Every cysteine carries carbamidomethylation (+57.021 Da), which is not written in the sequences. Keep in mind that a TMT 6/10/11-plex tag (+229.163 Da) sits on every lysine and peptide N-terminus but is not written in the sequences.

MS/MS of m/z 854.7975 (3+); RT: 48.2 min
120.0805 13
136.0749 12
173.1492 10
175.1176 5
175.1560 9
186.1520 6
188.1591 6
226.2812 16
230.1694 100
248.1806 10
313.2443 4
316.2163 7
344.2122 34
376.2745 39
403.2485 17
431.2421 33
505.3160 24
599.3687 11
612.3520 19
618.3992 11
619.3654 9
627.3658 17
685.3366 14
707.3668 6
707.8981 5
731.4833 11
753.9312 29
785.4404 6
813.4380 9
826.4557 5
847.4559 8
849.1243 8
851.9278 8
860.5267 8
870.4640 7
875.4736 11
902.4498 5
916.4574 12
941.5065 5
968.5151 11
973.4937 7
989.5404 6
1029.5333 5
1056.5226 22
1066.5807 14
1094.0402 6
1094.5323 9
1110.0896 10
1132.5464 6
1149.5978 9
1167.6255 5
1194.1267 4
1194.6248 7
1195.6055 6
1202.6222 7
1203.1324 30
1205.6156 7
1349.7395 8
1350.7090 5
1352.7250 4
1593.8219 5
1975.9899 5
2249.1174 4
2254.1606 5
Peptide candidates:
1. NSPVWGADKCEELLEK: 0.99
Modified residues: only the fixed ones
Precursor mass error: -2.4 ppm
Share of listed intensity explained: 61%
Backbone bonds with an ion: 13 of 15
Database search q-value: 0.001
From protein: Core histone macro-H2A.1 (MACROH2A1, O75367)
Residues: 274-289
Neutral mass: 2561.371 Da
Order not shown by the fragments: P3-V4, C10-E11
Peaks accounted for:
| m/z | ion |
|---|---|
| 230.17 | intact tag |
| 316.22 | a1 |
| 344.21 | b1 |
| 376.27 | y1 |
| 403.25 | a2 |
| 431.24 | b2 |
| 505.32 | y2 |
| 599.37 | a4 |
| 618.40 | y3 |
| 627.37 | b4 |
| 731.48 | y4 |
| 753.93 | y8²⁺ |
| 813.44 | b5 |
| 849.12 | p-NH3³⁺ |
| 851.93 | b11²⁺ |
| 860.53 | y5 |
| 870.46 | b6 |
| 875.47 | y11²⁺ |
| 916.46 | b12²⁺ |
| 941.51 | b7 |
| 968.52 | y12²⁺ |
| 1029.53 | b14²⁺ |
| 1056.52 | b8 |
| 1066.58 | y14²⁺ |
| 1110.09 | y15²⁺ |
| 1149.60 | y7 |

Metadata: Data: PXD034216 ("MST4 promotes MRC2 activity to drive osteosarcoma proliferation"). Sample: Homo sapiens. Experimental condition: strain: SaOS-2; material: osteosarcoma cells; tmt mix: MST4 overexpression and empty vector control, three replicates each. Protein digestion was performed with trypsin. Acquisition: HCD on Orbitrap Fusion.